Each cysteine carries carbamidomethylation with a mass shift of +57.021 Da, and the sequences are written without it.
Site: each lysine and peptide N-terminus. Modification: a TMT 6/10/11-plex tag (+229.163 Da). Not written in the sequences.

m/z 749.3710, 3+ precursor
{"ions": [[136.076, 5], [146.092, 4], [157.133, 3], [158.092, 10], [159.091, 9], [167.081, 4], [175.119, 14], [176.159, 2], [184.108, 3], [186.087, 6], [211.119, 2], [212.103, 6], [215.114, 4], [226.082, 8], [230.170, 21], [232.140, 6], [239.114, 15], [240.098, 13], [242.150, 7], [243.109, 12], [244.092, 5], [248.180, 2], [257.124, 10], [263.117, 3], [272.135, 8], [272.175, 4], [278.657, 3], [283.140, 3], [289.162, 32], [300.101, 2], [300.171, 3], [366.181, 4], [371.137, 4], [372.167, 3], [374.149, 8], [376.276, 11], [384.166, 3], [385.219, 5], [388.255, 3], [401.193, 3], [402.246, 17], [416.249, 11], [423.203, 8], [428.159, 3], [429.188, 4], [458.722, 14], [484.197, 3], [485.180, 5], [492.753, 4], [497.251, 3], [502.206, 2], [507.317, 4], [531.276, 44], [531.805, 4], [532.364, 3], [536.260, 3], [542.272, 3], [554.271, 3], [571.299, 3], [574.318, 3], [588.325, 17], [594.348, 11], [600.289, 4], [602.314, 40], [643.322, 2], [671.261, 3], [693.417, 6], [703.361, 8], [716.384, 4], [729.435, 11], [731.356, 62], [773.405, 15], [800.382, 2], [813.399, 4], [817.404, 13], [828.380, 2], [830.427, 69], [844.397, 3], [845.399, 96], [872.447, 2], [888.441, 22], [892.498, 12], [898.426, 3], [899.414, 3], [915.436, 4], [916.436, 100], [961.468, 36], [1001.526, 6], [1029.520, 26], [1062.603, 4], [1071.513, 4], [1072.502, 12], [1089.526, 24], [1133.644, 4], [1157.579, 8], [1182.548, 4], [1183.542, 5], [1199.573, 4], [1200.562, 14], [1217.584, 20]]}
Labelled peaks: 158.092 y1-NH3, 159.091 immonium W, 175.119 y1, 186.087 internal-NA, 215.114 y2-NH3, 226.082 internal-EN-H2O, 230.170 whole tag, 232.140 y2, 242.150 internal-IQ, 243.109 internal-GGQ, 244.092 internal-EN, 257.124 internal-QQ, 272.135 y3-NH3, 272.175 internal-WL-CO, 289.162 y3, 300.171 internal-WL, 372.167 internal-GQW, 374.149 internal-QMGG, 385.219 y4-NH3, 388.255 a1, 402.246 y4, 416.249 b1, 429.188 internal-GGQW, 531.276 b2, 571.299 y5-NH3, 574.318 a3, 588.325 y5, 602.314 b3, 703.361 a4, 716.384 y6, 731.356 b4, 773.405 y7, 813.399 y8-NH3, 817.404 a5, 828.380 b5-NH3, 830.427 y8, 845.399 b5, 888.441 a6, 898.426 b6-H2O, 899.414 b6-NH3, 916.436 b6, 961.468 y9, 1001.526 a7, 1029.520 b7, 1072.502 y10-NH3, 1089.526 y10, 1157.579 b8, 1200.562 y11-NH3, 1217.584 y11
Proposed peptides:
1. WDAENAIQQMGGQWLGGR: 99%
Modified residues: only the fixed ones; Chemical formula: C95[13C]4H149N28[15N]O29S; Calculated monoisotopic mass: 2245.0901 Da; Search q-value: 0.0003; Organism: Homo sapiens; Observed mass: 2245.091 Da; Residues whose order the peaks leave open: none

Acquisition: Biological source: Homo sapiens. Recorded for this sample: material: lung tissue; clinical group: never-smoker lung adenocarcinoma without EGFR or ALK alteration; extract: tryptic peptides, high-pH reversed-phase fraction, global proteome; fraction: 6. The digestion used trypsin. The fragmentation method was HCD, and the measurements were made on Q Exactive.